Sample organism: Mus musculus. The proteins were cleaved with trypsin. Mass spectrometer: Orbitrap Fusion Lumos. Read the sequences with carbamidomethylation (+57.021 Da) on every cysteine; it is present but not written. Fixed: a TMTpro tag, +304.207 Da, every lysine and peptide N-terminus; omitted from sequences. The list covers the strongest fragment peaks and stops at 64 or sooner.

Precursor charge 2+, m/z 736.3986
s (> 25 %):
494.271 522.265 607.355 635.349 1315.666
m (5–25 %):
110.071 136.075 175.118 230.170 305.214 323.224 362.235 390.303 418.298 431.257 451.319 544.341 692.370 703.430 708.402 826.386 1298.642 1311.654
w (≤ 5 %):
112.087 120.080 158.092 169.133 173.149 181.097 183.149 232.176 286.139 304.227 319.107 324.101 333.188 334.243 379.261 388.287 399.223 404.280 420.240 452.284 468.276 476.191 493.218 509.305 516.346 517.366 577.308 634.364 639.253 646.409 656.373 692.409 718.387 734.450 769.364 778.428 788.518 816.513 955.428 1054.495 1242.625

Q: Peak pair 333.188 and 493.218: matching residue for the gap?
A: The two peaks differ by 160.030; this matches cysteine (C) with carbamidomethylation, residue mass 160.031.

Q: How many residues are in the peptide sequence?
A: It has 10 residues.

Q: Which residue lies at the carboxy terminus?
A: R (arginine).

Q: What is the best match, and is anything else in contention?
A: LVEGLYCGTR
ID confidence: confident

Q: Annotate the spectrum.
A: immonium R-NH3 = 112.087 | immonium Y = 136.075 | y1-NH3 = 158.092 | y1 = 175.118 | cleaved tag = 305.214 | y3 = 333.188 | a1 = 390.303 | b1 = 418.298 | y4-NH3 = 476.191 | y4 = 493.218 | b2 = 517.366 | y5-NH3 = 639.253 | b3 = 646.409 | b4 = 703.430 | y6 = 769.364 | a5 = 788.518 | b5 = 816.513 | y7 = 826.386 | y8 = 955.428 | y9 = 1054.495

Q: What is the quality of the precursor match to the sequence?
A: The theoretical m/z is 736.3985, which gives an error of +0.1 ppm.

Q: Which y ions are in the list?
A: y1, y3, y4, y6, y7, y8 and y9.

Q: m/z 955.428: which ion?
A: m/z 955.428 is assigned as y8, that is, the last 8 residues (EGLYCGTR), charge 1+.

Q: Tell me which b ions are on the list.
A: b1, b2, b3, b4 and b5.